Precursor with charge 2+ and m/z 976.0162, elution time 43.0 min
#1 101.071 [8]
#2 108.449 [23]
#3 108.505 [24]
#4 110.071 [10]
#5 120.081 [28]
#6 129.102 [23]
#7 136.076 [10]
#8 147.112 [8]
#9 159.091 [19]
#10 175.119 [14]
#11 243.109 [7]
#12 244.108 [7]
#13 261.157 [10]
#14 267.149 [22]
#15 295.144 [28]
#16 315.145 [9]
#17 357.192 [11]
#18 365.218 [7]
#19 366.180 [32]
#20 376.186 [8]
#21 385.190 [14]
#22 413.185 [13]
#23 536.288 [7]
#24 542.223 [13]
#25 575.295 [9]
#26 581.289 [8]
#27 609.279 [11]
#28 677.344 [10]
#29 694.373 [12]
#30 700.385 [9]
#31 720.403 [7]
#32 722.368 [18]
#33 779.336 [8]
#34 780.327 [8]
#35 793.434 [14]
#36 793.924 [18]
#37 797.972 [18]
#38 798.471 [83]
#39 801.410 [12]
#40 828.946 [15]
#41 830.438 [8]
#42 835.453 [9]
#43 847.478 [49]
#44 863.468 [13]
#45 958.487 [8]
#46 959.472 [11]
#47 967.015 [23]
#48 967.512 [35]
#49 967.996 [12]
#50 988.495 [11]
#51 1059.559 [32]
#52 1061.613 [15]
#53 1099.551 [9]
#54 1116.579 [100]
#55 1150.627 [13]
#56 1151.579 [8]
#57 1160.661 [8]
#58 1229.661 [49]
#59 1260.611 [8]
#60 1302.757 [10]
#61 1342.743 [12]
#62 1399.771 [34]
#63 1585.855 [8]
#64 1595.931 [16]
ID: FFAWGLLGPDYRGPLNK [0.99]
PTMs: none | Molecular formula: C95H135N23O22 | Calculated mass: 1950.0152 Da | Error: +1.4 ppm | Explained intensity: 59% | Bonds covered: 10 of 16 | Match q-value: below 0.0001 | Order not shown by the fragments: P9-D10, Y11-L15
Assignments:
120.081	imm. F
129.102	y1-18
136.076	imm. Y
147.112	y1
159.091	imm. W
244.108	WG internal
261.157	y2
267.149	a2
295.144	b2
315.145	AWG internal
357.192	WGL internal
366.180	b3
581.289	a5
609.279	b5
694.373	a6
700.385	y13(2+)
722.368	b6
793.434	y14(2+)
828.946	y15(2+)
830.438	y7-17
835.453	b7
847.478	y7
967.015	prec-18(2+)
967.512	prec-17(2+)
1059.559	y9
1099.551	y10-17
1116.579	y10
1229.661	y11
1342.743	y12
1399.771	y13
1585.855	y14

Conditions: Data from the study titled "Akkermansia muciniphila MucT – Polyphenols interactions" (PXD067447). The analysed material came from Akkermansia muciniphila ATCC BAA-835. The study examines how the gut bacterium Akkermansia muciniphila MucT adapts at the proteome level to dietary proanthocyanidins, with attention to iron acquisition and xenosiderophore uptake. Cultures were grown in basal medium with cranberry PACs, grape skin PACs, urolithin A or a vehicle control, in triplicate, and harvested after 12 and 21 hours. Experimental condition: strain: MucT (ATCC BAA-835); material: cells; medium: basal medium; treatment: vehicle control; time: 12 h. Protease for the digest: trypsin. Acquired on Orbitrap Exploris 480 with HCD.